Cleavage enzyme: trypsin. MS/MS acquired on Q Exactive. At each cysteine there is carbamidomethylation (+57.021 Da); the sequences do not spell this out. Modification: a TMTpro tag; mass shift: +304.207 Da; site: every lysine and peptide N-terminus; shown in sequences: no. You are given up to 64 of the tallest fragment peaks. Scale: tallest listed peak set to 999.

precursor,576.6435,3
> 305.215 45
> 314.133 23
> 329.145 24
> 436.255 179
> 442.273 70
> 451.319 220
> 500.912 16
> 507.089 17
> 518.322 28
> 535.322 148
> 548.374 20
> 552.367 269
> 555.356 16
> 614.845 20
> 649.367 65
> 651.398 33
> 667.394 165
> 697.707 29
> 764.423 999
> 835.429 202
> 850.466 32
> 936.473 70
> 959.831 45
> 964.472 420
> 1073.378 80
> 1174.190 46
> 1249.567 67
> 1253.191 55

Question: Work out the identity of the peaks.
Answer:
y1 +K 451.319
y2 +T 552.367
y3 +D 667.394
b1 +M 436.255
b2 +V 535.322
b3 +N 649.367
b5 +DA 835.429
b6 +E 964.472
a6 936.473
int. PDT 314.133
int. VND 329.145
whole tag 305.215

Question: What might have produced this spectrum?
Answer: MVNDAEPDTK
Confidence: secure

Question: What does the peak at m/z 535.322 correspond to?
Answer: The m/z 535.322 peak is b2, meaning the first 2 residues (MV), charge 1+.

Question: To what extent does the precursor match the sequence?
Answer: The error is +1.7 ppm relative to the theoretical m/z of 576.6425.